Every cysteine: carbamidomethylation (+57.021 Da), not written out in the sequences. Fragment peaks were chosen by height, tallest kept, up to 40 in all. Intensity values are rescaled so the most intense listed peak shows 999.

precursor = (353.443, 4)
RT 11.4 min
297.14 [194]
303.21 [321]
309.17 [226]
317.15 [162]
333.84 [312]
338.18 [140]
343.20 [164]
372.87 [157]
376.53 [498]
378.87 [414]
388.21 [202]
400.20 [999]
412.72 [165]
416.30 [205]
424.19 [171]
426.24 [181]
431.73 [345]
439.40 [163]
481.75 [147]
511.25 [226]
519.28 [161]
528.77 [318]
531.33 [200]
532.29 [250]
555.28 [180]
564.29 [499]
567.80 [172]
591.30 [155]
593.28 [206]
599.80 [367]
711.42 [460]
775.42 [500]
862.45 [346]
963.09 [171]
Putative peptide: LVAAGHSPM(ox)DLKR (confidence 0.99)
PTMs: oxidation on M9; Elemental formula: C60H103N19O18S; Source protein: Chaperonin GroEL 1 (groEL1, Q1D3Y5); Location: 106-118; Observed mass: 1409.743 Da; Order not shown by the fragments: L1-V2, P8-M9, K12-R13
Annotated peaks:
- 303.21: y2
- 333.84: y8³⁺
- 376.53: y10³⁺
- 388.21: y6²⁺
- 400.20: y11³⁺
- 416.30: y3
- 431.73: y7²⁺
- 528.77: y9²⁺
- 531.33: y4
- 532.29: y10-CH4SO²⁺
- 555.28: y10-H2O²⁺
- 564.29: y10²⁺
- 567.80: y11-CH4SO²⁺
- 591.30: y11-NH3²⁺
- 599.80: y11²⁺
- 775.42: y6
- 862.45: y7

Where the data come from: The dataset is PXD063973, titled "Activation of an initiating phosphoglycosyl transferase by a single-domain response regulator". Organism(s): Myxococcus xanthus DK 1622. Experimental condition: strain: DK1622 background; material: cells. Digestion was done with trypsin. These are HCD spectra acquired on Orbitrap Exploris 480.